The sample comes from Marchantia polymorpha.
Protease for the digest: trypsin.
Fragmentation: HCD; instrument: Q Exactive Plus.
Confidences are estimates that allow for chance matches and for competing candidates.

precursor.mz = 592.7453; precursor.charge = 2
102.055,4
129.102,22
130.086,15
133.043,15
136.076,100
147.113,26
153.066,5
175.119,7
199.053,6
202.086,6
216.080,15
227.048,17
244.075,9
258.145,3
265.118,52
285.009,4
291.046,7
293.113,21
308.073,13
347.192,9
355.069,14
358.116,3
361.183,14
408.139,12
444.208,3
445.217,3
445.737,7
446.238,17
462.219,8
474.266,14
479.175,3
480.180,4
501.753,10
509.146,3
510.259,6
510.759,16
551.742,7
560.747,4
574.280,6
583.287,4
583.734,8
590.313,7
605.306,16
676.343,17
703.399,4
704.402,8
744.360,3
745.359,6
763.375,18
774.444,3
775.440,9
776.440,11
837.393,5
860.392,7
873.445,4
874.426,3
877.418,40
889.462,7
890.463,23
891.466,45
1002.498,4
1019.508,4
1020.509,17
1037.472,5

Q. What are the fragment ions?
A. y1 at 175.119; y3 at 361.183; y4 at 474.266; y5 at 605.306; y6 at 676.343; y7 at 763.375; y8 at 877.418; b2 at 308.073; b4 at 509.146; y7-H2O at 745.359; y8-NH3 at 860.392; b2-CH4SO at 244.075; b3-CH4SO at 358.116; a1 at 133.043; prec-CH4SO++ at 560.747; immonium E at 102.055

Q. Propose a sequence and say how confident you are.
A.
* C[Carbamidomethyl]M[Oxidation]NSAMLGER (almost certain, 99%)

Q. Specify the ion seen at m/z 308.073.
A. Ion b2 is the peak at m/z 308.073: the first 2 residues (CM), charge 1+.